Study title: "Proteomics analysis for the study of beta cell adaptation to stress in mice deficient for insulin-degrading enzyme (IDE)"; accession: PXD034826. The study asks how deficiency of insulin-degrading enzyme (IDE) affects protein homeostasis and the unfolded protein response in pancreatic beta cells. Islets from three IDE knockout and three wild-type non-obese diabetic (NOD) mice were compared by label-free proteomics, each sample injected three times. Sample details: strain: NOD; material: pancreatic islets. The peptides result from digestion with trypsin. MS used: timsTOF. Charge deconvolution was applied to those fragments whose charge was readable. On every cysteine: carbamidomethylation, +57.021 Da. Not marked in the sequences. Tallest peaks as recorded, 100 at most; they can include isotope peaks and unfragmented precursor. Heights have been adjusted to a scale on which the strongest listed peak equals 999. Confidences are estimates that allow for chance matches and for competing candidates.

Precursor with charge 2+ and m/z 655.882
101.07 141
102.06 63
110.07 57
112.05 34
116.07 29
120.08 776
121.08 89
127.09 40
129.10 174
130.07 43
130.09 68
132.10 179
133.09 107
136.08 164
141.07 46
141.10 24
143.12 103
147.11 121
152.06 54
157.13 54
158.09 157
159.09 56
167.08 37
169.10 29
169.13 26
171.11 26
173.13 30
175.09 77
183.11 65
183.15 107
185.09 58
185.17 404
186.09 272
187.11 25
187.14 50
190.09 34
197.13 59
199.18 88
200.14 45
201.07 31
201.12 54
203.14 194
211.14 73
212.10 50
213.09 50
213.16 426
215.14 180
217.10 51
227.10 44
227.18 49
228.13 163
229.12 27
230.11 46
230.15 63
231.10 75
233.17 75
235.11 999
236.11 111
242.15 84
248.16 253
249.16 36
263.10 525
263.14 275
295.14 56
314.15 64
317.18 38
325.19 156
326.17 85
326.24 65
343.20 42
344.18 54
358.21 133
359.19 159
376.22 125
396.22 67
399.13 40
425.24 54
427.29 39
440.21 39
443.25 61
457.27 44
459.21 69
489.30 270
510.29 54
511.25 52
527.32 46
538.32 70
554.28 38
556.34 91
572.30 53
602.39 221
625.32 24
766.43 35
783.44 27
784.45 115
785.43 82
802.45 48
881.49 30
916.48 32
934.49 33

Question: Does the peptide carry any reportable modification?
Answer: No, nothing to report.

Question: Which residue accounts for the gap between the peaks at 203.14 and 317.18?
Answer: Taking the difference yields 114.04, in agreement with asparagine (N), residue mass 114.04.

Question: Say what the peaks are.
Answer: 102.06 -> imm(E); 132.10 -> y1; 185.17 -> a2; 203.14 -> y2; 213.16 -> b2; 317.18 -> y3; 326.24 -> b3; 427.29 -> b4; 510.29 -> y5-NH3; 527.32 -> y5; 538.32 -> b5-H2O; 556.34 -> b5; 625.32 -> y6-NH3; 784.45 -> b7

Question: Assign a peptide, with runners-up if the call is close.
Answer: VIITEIDPINAL
ID confidence: 99%

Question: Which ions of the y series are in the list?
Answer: y1, y2, y3 and y5.

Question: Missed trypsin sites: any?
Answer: No missed cleavages.